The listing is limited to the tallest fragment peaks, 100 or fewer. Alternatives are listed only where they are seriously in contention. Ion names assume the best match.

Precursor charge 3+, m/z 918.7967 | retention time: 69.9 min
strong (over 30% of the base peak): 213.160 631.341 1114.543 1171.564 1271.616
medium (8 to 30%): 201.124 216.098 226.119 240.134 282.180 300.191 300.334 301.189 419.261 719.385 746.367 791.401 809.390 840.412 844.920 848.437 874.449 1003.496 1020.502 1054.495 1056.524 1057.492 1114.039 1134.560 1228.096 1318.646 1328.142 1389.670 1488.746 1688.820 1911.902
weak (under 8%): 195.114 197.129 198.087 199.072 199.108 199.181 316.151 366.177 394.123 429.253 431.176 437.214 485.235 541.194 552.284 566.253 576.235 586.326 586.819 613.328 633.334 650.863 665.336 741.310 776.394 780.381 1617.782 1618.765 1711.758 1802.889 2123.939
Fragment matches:
419.261  y4
631.341  y6 +PD
746.367  y7 +D
874.449  y8 +K
1003.496  y9 +E
1389.670  y12 +EKE
1488.746  y13 +V
1617.782  y14 +E
809.390  y14 2+
1688.820  y15 +A
844.920  y15 2+
1056.524  y18 2+ +YFI
1114.039  y19 2+ +D
1171.564  y20 2+ +D
1228.096  y21 2+ +L
1271.616  y22 2+ +S
1328.142  y23 2+ +L
213.160  b2 +VL
300.191  b3 +S
613.328  y6-H2O
1114.543  y10-H2O
282.180  b3-H2O
201.124  LS internal
316.151  SLD internal
394.123  DDY internal
431.176  SLDD internal
485.235  PDSGK internal
541.194  DDYF internal
Likeliest peptide: VLSLDDYFIAEVEKEEKDPDSGKK (0.99)
Modified residues: none | Calculated mass: 2753.3647 Da | Precursor mass error: +1.3 ppm | Intensity explained: 69% | Cleavages seen: 15 of 23 | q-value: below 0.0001 | From protein: YLP motif-containing protein 1 (Ylpm1, Q9R0I7) | Position in protein: 1108-1131 | Species: Mus musculus | Order not fixed by the main ion series: Y7-I9, E13-E15, P19-D20, S21-K24

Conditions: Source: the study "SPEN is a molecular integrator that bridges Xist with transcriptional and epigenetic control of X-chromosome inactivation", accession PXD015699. Taxon: Mus musculus. Recorded for this sample: material: nuclear extract; extract: GFP-trap immunoprecipitate. Enzyme: trypsin. The peptide ions were fragmented by HCD; the mass spectrometer was Q Exactive HF-X.